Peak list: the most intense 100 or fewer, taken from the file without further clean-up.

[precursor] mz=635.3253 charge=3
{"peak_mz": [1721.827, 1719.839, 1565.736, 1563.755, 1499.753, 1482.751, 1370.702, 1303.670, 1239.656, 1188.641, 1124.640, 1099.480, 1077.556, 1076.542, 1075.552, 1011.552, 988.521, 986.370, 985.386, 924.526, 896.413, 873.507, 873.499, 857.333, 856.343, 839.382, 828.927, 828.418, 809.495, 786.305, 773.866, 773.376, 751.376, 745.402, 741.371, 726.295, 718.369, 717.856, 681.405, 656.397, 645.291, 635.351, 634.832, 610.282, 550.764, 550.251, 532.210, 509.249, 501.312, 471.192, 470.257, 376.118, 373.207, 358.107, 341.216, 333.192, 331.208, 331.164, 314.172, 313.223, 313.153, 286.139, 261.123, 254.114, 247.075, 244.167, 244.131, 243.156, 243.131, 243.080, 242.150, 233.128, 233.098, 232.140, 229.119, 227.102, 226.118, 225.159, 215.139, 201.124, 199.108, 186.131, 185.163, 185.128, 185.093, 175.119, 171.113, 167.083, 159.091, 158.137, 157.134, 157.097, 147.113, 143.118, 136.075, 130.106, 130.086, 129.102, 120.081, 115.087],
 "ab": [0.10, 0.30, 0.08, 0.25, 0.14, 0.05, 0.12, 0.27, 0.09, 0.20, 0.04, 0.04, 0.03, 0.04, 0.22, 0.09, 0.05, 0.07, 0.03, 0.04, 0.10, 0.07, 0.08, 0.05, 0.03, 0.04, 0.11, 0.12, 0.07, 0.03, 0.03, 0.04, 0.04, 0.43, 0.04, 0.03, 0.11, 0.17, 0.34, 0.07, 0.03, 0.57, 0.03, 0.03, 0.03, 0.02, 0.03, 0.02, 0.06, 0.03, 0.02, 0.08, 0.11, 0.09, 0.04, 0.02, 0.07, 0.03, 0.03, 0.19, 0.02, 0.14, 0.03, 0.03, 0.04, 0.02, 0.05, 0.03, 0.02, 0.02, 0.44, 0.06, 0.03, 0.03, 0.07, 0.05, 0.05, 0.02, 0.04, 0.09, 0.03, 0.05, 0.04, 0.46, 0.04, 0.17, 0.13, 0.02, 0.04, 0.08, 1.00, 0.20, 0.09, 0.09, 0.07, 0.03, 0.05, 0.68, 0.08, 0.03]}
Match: ALGVEMDLSDKPM(ox)GLGVR, probability 99%
Formula: C80H138N22O27S2 | Explained intensity: 70% | Cleavages seen: 13 of 17 | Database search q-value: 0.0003 | Precursor neutral mass: 1902.954 Da | Stretches of unproven order: A1-L2, P12-M13, G14-L15, G16-V17
Marked peaks: 175.119 y1, 331.208 y3, 501.312 y5, 745.402 y7, 373.207 y7^2, 873.499 y8, 988.521 y9, 1075.552 y10, 1188.641 y11, 1303.670 y12, 717.856 y13^2, 1563.755 y14, 1719.839 y16, 185.128 b2, 242.150 b3, 341.216 b4, 470.257 b5, 681.405 y7-CH4SO, 809.495 y8-CH4SO, 924.526 y9-CH4SO, 1011.552 y10-CH4SO, 1124.640 y11-CH4SO, 1370.702 y13-CH4SO, 1499.753 y14-CH4SO, 773.376 y14-H2O^2, 773.866 y14-NH3^2, 157.134 a2, 313.223 a4, 129.102 int. GV-CO, 143.118 int. LG-CO, 157.097 int. GV, 171.113 int. LG, 201.124 int. LS, 229.119 int. VE, 244.131 int. DK, 247.075 int. MD, 286.139 int. GVE, 358.107 int. EMD-H2O, 376.118 int. EMD, 130.106 int. GV-CO iso1, 158.137 a2 iso1, 186.131 b2 iso1, 243.156 b3 iso1

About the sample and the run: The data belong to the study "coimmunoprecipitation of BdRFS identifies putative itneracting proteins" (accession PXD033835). The material is from Brachypodium distachyon. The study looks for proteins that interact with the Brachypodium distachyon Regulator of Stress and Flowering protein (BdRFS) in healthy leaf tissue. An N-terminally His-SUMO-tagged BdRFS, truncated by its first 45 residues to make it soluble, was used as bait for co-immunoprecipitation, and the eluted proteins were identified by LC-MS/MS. Conditions of this sample: material: leaf; health: healthy; extract: co-immunoprecipitation eluate, in-gel trypsin digest. Peptides were generated by digestion with trypsin. Source instrument: Q Exactive HF. Multiply charged fragments may be listed at their singly charged m/z, since the data were charge-deconvoluted.